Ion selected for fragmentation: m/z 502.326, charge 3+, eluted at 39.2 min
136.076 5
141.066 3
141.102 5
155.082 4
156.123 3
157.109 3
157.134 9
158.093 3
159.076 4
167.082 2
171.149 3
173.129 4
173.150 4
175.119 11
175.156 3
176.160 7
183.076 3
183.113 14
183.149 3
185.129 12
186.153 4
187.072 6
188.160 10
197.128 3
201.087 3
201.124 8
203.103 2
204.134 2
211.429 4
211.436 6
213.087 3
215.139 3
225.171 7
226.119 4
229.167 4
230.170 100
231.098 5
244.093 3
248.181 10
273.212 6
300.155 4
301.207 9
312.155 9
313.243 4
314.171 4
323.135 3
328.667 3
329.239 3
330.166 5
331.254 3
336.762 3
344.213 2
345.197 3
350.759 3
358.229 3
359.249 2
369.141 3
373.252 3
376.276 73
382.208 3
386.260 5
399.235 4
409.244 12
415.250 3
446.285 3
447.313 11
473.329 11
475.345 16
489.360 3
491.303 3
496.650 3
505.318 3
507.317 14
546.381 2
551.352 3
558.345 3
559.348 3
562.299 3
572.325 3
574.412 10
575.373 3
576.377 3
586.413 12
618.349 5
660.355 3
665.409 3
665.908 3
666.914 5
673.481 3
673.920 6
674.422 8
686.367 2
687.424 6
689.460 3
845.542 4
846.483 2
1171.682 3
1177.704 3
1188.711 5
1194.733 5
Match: RLEYK(+229.16)PIK(+229.16)
Match probability: 0.99
Molecular formula: C65[13C]8H123N15[15N]2O16
Neutral mass: 1503.956 Da
Residues whose order the peaks leave open: R1-E3
Labelled peaks: 136.08 immonium Y, 230.17 whole tag, 359.25 y1-NH3, 376.28 y1, 382.21 b3-NH3, 399.24 b3, 489.36 y2, 496.65 precursor-NH3+++, 562.30 b4, 586.41 y3

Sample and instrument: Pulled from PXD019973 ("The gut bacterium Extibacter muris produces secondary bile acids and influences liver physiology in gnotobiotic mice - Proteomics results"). The sample analysed here came from Mus musculus. The sample: material: liver. The proteins were cleaved with trypsin. The instrument in this experiment was Q Exactive HF.